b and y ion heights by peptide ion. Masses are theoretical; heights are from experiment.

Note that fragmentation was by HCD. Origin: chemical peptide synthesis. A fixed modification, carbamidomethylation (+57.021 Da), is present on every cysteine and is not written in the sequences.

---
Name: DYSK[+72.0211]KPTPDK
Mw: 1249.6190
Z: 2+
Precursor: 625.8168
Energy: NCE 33
msms:
- peak_mz: 147.113
  height: 32
  label: "y1"
- peak_mz: 262.140
  height: 14
  label: "y2"
- peak_mz: 279.098
  height: 40
  label: "b2"
- peak_mz: 359.193
  height: 100
  label: "y3"
- peak_mz: 366.130
  height: 9
  label: "b3"
- peak_mz: 443.256
  height: 7
  label: "y7^2+"
- peak_mz: 460.240
  height: 12
  label: "y4"
- peak_mz: 486.772
  height: 50
  label: "y8^2+"
- peak_mz: 557.293
  height: 81
  label: "y5"
- peak_mz: 566.246
  height: 9
  label: "b4"
- peak_mz: 568.303
  height: 34
  label: "y9^2+"
- peak_mz: 685.388
  height: 48
  label: "y6"
- peak_mz: 791.393
  height: 5
  label: "b6"
- peak_mz: 885.504
  height: 25
  label: "y7"
- peak_mz: 892.441
  height: 13
  label: "b7"
- peak_mz: 972.536
  height: 86
  label: "y8"
- peak_mz: 1104.521
  height: 10
  label: "b9"

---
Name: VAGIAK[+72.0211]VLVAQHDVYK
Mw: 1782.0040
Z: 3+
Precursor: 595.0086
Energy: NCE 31
msms:
- peak_mz: 147.113
  height: 32
  label: "y1"
- peak_mz: 171.113
  height: 100
  label: "b2"
- peak_mz: 228.134
  height: 45
  label: "b3"
- peak_mz: 306.689
  height: 4
  label: "b6^2+"
- peak_mz: 310.176
  height: 19
  label: "y2"
- peak_mz: 331.169
  height: 2
  label: "y5^2+"
- peak_mz: 341.218
  height: 10
  label: "b4"
- peak_mz: 409.245
  height: 9
  label: "y3"
- peak_mz: 412.255
  height: 8
  label: "b5"
- peak_mz: 412.766
  height: 1
  label: "b8^2+"
- peak_mz: 430.717
  height: 3
  label: "y7^2+"
- peak_mz: 480.251
  height: 8
  label: "y8^2+"
- peak_mz: 524.271
  height: 12
  label: "y4"
- peak_mz: 536.793
  height: 7
  label: "y9^2+"
- peak_mz: 586.327
  height: 14
  label: "y10^2+"
- peak_mz: 612.372
  height: 14
  label: "b6"
- peak_mz: 661.330
  height: 24
  label: "y5"
- peak_mz: 686.385
  height: 23
  label: "y11^2+"
- peak_mz: 687.891
  height: 1
  label: "b13^2+"
- peak_mz: 711.440
  height: 6
  label: "b7"
- peak_mz: 721.904
  height: 36
  label: "y12^2+"
- peak_mz: 778.446
  height: 2
  label: "y13^2+"
- peak_mz: 789.389
  height: 15
  label: "y6"
- peak_mz: 806.956
  height: 18
  label: "y14^2+"
- peak_mz: 824.524
  height: 4
  label: "b8"
- peak_mz: 842.475
  height: 21
  label: "y15^2+"
- peak_mz: 860.426
  height: 60
  label: "y7"
- peak_mz: 959.495
  height: 40
  label: "y8"
- peak_mz: 1072.579
  height: 59
  label: "y9"
- peak_mz: 1171.647
  height: 34
  label: "y10"
- peak_mz: 1371.763
  height: 7
  label: "y11"
- peak_mz: 1374.774
  height: 1
  label: "b13"
- peak_mz: 1442.800
  height: 4
  label: "y12"

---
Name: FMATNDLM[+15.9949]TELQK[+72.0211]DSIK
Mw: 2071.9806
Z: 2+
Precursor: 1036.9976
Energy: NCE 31
msms:
- peak_mz: 147.113
  height: 48
  label: "y1"
- peak_mz: 260.197
  height: 15
  label: "y2"
- peak_mz: 279.116
  height: 100
  label: "b2"
- peak_mz: 347.229
  height: 43
  label: "y3"
- peak_mz: 350.153
  height: 31
  label: "b3"
- peak_mz: 451.201
  height: 10
  label: "b4"
- peak_mz: 462.256
  height: 49
  label: "y4"
- peak_mz: 565.244
  height: 5
  label: "b5"
- peak_mz: 567.306
  height: 4
  label: "y9^2+"
- peak_mz: 640.824
  height: 5
  label: "y10^2+"
- peak_mz: 662.372
  height: 62
  label: "y5"
- peak_mz: 680.271
  height: 19
  label: "b6"
- peak_mz: 697.366
  height: 9
  label: "y11^2+"
- peak_mz: 790.430
  height: 41
  label: "y6"
- peak_mz: 862.425
  height: 33
  label: "y14^2+"
- peak_mz: 863.887
  height: 3
  label: "b14^2+"
- peak_mz: 903.515
  height: 58
  label: "y7"
- peak_mz: 940.390
  height: 5
  label: "b8"
- peak_mz: 963.463
  height: 1
  label: "y16^2+"
- peak_mz: 1032.557
  height: 40
  label: "y8"
- peak_mz: 1041.438
  height: 5
  label: "b9"
- peak_mz: 1133.605
  height: 52
  label: "y9"
- peak_mz: 1170.481
  height: 9
  label: "b10"
- peak_mz: 1280.640
  height: 33
  label: "y10"
- peak_mz: 1283.565
  height: 2
  label: "b11"
- peak_mz: 1393.724
  height: 11
  label: "y11"
- peak_mz: 1411.623
  height: 2
  label: "b12"
- peak_mz: 1508.751
  height: 21
  label: "y12"
- peak_mz: 1622.794
  height: 13
  label: "y13"
- peak_mz: 1723.842
  height: 7
  label: "y14"

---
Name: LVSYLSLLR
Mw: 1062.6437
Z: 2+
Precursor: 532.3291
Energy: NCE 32
msms:
- peak_mz: 175.119
  height: 15
  label: "y1"
- peak_mz: 213.160
  height: 10
  label: "b2"
- peak_mz: 300.192
  height: 1
  label: "b3"
- peak_mz: 382.737
  height: 2
  label: "y6^2+"
- peak_mz: 401.287
  height: 1
  label: "y3"
- peak_mz: 488.319
  height: 10
  label: "y4"
- peak_mz: 601.403
  height: 18
  label: "y5"
- peak_mz: 764.466
  height: 5
  label: "y6"
- peak_mz: 851.499
  height: 100
  label: "y7"
- peak_mz: 950.567
  height: 4
  label: "y8"

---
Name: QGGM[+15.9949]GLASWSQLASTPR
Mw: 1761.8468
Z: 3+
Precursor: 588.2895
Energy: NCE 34
msms:
- peak_mz: 175.119
  height: 100
  label: "y1"
- peak_mz: 186.087
  height: 22
  label: "b2"
- peak_mz: 272.172
  height: 4
  label: "y2"
- peak_mz: 460.251
  height: 31
  label: "y4"
- peak_mz: 531.289
  height: 89
  label: "y5"
- peak_mz: 644.373
  height: 63
  label: "y6"
- peak_mz: 772.431
  height: 25
  label: "y7"
- peak_mz: 859.463
  height: 71
  label: "y8"

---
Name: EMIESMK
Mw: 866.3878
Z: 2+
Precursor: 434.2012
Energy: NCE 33
msms:
- peak_mz: 147.113
  height: 84
  label: "y1"
- peak_mz: 261.090
  height: 7
  label: "b2"
- peak_mz: 278.153
  height: 37
  label: "y2"
- peak_mz: 304.160
  height: 5
  label: "y5^2+"
- peak_mz: 365.185
  height: 100
  label: "y3"
- peak_mz: 374.174
  height: 2
  label: "b3"
- peak_mz: 494.228
  height: 99
  label: "y4"
- peak_mz: 607.312
  height: 78
  label: "y5"
- peak_mz: 738.352
  height: 7
  label: "y6"

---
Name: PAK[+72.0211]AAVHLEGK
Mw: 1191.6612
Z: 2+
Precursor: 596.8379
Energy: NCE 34
msms:
- peak_mz: 147.113
  height: 100
  label: "y1"
- peak_mz: 204.134
  height: 21
  label: "y2"
- peak_mz: 369.213
  height: 25
  label: "b3"
- peak_mz: 440.250
  height: 20
  label: "b4"
- peak_mz: 446.261
  height: 18
  label: "y4"
- peak_mz: 511.287
  height: 12
  label: "b5"
- peak_mz: 583.320
  height: 25
  label: "y5"
- peak_mz: 610.356
  height: 14
  label: "b6"
- peak_mz: 747.415
  height: 33
  label: "b7"
- peak_mz: 824.462
  height: 34
  label: "y8"
- peak_mz: 1024.579
  height: 19
  label: "y9"
- peak_mz: 1046.563
  height: 62
  label: "b10"

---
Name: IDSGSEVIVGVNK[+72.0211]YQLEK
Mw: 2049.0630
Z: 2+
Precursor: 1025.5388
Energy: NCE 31
msms:
- peak_mz: 147.113
  height: 14
  label: "y1"
- peak_mz: 229.118
  height: 12
  label: "b2"
- peak_mz: 276.155
  height: 10
  label: "y2"
- peak_mz: 316.150
  height: 17
  label: "b3"
- peak_mz: 373.172
  height: 16
  label: "b4"
- peak_mz: 389.239
  height: 3
  label: "y3"
- peak_mz: 460.204
  height: 38
  label: "b5"
- peak_mz: 517.298
  height: 3
  label: "y4"
- peak_mz: 589.246
  height: 22
  label: "b6"
- peak_mz: 680.361
  height: 10
  label: "y5"
- peak_mz: 688.315
  height: 58
  label: "b7"
- peak_mz: 801.399
  height: 15
  label: "b8"
- peak_mz: 880.477
  height: 9
  label: "y6"
- peak_mz: 900.467
  height: 4
  label: "b9"
- peak_mz: 957.489
  height: 21
  label: "b10"
- peak_mz: 994.520
  height: 37
  label: "y7"
- peak_mz: 1093.589
  height: 20
  label: "y8"
- peak_mz: 1150.610
  height: 100
  label: "y9"
- peak_mz: 1249.679
  height: 47
  label: "y10"
- peak_mz: 1362.763
  height: 9
  label: "y11"
- peak_mz: 1461.831
  height: 5
  label: "y12"
- peak_mz: 1661.838
  height: 1
  label: "b15"

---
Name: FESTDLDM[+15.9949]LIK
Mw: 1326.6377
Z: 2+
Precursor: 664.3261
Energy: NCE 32
msms:
- peak_mz: 147.113
  height: 100
  label: "y1"
- peak_mz: 260.197
  height: 33
  label: "y2"
- peak_mz: 277.118
  height: 73
  label: "b2"
- peak_mz: 364.150
  height: 8
  label: "b3"
- peak_mz: 373.281
  height: 11
  label: "y3"
- peak_mz: 374.717
  height: 1
  label: "y6^2+"
- peak_mz: 432.231
  height: 1
  label: "y7^2+"
- peak_mz: 465.198
  height: 2
  label: "b4"
- peak_mz: 482.755
  height: 5
  label: "y8^2+"
- peak_mz: 520.316
  height: 24
  label: "y4"
- peak_mz: 526.271
  height: 19
  label: "y9^2+"
- peak_mz: 580.225
  height: 1
  label: "b5"
- peak_mz: 748.427
  height: 14
  label: "y6"
- peak_mz: 808.336
  height: 1
  label: "b7"
- peak_mz: 863.454
  height: 17
  label: "y7"
- peak_mz: 964.502
  height: 12
  label: "y8"
- peak_mz: 1051.534
  height: 60
  label: "y9"
- peak_mz: 1068.455
  height: 6
  label: "b9"
- peak_mz: 1180.577
  height: 10
  label: "y10"

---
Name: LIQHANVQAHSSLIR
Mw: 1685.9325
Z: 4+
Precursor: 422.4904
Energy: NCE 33
msms:
- peak_mz: 175.119
  height: 58
  label: "y1"
- peak_mz: 227.175
  height: 8
  label: "b2"
- peak_mz: 246.650
  height: 2
  label: "b4^2+"
- peak_mz: 288.203
  height: 15
  label: "y2"
- peak_mz: 356.709
  height: 24
  label: "y6^2+"
- peak_mz: 392.227
  height: 8
  label: "y7^2+"
- peak_mz: 401.287
  height: 8
  label: "y3"
- peak_mz: 444.909
  height: 30
  label: "y12^3+"
- peak_mz: 456.257
  height: 6
  label: "y8^2+"
- peak_mz: 488.272
  height: 9
  label: "b9^2+"
- peak_mz: 488.319
  height: 29
  label: "y4"
- peak_mz: 505.791
  height: 14
  label: "y9^2+"
- peak_mz: 562.812
  height: 11
  label: "y10^2+"
- peak_mz: 575.351
  height: 100
  label: "y5"
- peak_mz: 598.331
  height: 31
  label: "y11^2+"
- peak_mz: 600.318
  height: 16
  label: "b11^2+"
- peak_mz: 666.860
  height: 23
  label: "y12^2+"
- peak_mz: 712.410
  height: 51
  label: "y6"
- peak_mz: 783.447
  height: 47
  label: "y7"
- peak_mz: 911.506
  height: 31
  label: "y8"
- peak_mz: 1010.574
  height: 7
  label: "y9"
- peak_mz: 1124.617
  height: 16
  label: "y10"
- peak_mz: 1195.654
  height: 9
  label: "y11"

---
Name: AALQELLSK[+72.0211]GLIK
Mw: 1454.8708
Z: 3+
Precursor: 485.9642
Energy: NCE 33
msms:
- peak_mz: 143.081
  height: 10
  label: "b2"
- peak_mz: 147.113
  height: 20
  label: "y1"
- peak_mz: 256.166
  height: 10
  label: "b3"
- peak_mz: 260.197
  height: 18
  label: "y2"
- peak_mz: 315.713
  height: 2
  label: "y5^2+"
- peak_mz: 359.229
  height: 5
  label: "y6^2+"
- peak_mz: 373.281
  height: 4
  label: "y3"
- peak_mz: 384.224
  height: 10
  label: "b4"
- peak_mz: 415.771
  height: 2
  label: "y7^2+"
- peak_mz: 430.302
  height: 36
  label: "y4"
- peak_mz: 513.267
  height: 35
  label: "b5"
- peak_mz: 626.351
  height: 14
  label: "b6"
- peak_mz: 630.419
  height: 24
  label: "y5"
- peak_mz: 717.451
  height: 100
  label: "y6"
- peak_mz: 739.435
  height: 2
  label: "b7"
- peak_mz: 830.535
  height: 38
  label: "y7"
- peak_mz: 943.619
  height: 6
  label: "y8"
- peak_mz: 1072.661
  height: 8
  label: "y9"

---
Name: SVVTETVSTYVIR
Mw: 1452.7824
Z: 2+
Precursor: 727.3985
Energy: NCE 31
msms:
- peak_mz: 175.119
  height: 46
  label: "y1"
- peak_mz: 187.108
  height: 100
  label: "b2"
- peak_mz: 288.203
  height: 4
  label: "y2"
- peak_mz: 387.271
  height: 3
  label: "y3"
- peak_mz: 550.335
  height: 10
  label: "y4"
- peak_mz: 617.314
  height: 6
  label: "b6"
- peak_mz: 651.382
  height: 4
  label: "y5"
- peak_mz: 738.414
  height: 35
  label: "y6"
- peak_mz: 837.483
  height: 32
  label: "y7"
- peak_mz: 938.531
  height: 22
  label: "y8"
- peak_mz: 1067.573
  height: 9
  label: "y9"
- peak_mz: 1166.594
  height: 1
  label: "b11"
- peak_mz: 1168.621
  height: 36
  label: "y10"
- peak_mz: 1267.689
  height: 11
  label: "y11"